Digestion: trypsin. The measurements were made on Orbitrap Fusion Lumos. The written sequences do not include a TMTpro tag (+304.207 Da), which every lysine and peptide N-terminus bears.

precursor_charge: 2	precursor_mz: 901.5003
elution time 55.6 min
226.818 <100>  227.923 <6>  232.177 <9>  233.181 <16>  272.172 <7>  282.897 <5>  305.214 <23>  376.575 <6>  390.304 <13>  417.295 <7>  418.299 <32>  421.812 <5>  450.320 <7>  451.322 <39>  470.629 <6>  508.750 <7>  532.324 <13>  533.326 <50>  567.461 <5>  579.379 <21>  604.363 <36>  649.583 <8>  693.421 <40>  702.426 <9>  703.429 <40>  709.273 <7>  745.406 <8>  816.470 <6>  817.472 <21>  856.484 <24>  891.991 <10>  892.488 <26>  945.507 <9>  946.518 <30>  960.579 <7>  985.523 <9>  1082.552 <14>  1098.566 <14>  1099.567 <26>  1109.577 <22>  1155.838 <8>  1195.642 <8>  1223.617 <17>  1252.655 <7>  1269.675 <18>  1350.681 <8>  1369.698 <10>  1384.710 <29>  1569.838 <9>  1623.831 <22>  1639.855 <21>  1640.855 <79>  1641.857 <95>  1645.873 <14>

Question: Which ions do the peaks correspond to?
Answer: 533.33 = b2; 703.43 = b4; 693.42 = y3; 451.32 = y1; 604.36 = b3; 418.30 = b1; 946.52 = b6; 1384.71 = y9; 892.49 = prec-18^2; 1099.57 = y6; 856.48 = y4; 305.21 = intact tag; 1109.58 = b7; 817.47 = b5; 579.38 = y2; 1269.68 = y8; 1223.62 = b8; 1082.55 = y6-17; 390.30 = a1; 985.52 = y5; 1252.66 = y8-17

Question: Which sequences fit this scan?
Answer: IDAVNEYNQK
Match confidence: near certain, 99%
Other possibilities: nothing close

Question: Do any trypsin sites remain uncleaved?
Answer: None.

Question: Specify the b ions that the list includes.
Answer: b1, b2, b3, b4, b5, b6, b7 and b8.